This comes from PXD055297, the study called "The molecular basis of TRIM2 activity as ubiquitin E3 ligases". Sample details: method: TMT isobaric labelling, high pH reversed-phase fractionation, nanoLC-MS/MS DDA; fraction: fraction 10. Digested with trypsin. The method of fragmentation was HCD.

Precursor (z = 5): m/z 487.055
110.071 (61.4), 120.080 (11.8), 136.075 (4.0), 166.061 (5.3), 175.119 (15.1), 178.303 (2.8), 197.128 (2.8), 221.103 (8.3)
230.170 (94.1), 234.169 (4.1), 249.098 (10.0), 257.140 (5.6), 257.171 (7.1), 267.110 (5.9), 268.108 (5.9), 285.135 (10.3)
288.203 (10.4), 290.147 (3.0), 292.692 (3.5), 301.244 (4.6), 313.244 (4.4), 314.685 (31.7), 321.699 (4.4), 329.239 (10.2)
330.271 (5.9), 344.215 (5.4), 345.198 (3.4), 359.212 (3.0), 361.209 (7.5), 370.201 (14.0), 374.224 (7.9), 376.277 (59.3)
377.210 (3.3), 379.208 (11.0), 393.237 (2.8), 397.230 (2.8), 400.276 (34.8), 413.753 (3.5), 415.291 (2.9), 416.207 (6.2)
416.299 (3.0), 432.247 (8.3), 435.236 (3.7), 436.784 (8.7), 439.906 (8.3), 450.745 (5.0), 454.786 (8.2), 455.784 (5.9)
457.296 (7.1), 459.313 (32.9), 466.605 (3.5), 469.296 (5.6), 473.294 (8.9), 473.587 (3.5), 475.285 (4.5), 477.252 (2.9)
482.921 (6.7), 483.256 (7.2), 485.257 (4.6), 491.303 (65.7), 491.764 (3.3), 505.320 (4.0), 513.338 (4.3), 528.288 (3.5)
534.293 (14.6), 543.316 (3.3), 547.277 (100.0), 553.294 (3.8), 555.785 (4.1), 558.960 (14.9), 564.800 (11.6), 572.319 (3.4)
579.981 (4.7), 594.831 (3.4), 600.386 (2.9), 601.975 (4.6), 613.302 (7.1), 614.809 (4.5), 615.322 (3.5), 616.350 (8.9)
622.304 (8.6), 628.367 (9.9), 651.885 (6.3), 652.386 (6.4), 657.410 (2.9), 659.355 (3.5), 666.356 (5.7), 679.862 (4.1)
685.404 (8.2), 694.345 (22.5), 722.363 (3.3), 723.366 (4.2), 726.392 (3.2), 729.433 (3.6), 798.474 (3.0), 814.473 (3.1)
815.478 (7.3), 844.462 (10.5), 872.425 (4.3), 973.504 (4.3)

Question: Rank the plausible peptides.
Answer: [TMT6plex]-MADFHK[TMT6plex]EELDEHDK[TMT6plex]
Certainty: almost certain

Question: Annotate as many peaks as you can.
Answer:
110.07  Imm-H
120.08  Imm-F
230.17  intact tag
249.10  internal EH-H2O
257.14  internal FH-CO
267.11  internal EH
285.14  internal FH
314.69  y_3²⁺
361.21  b_1
370.20  y_4-H2O²⁺
376.28  y_1
379.21  y_4²⁺
416.21  b_5²⁺
432.25  b_2
439.91  b_7³⁺
473.29  y_2-H2O
482.92  b_8³⁺
483.26  b_8³⁺ isotope
491.30  y_2
534.29  y_9³⁺
547.28  b_3
558.96  b_10³⁺
579.98  y_10³⁺
594.83  b_6²⁺
601.98  b_11³⁺
613.30  y_8-H2O²⁺
616.35  internal K[TMT6plex]EE
622.30  y_8²⁺
628.37  y_3
659.36  b_7²⁺
694.35  b_4
729.43  internal K[TMT6plex]EEL
872.43  y_5

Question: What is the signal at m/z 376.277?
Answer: m/z 376.277 is labelled y_1, which refers to the last residue (K), charge 1+.

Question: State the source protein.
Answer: Thyroid hormone receptor-associated protein 3 (Thrap3, Q569Z6, Mus musculus), residues 419 to 432.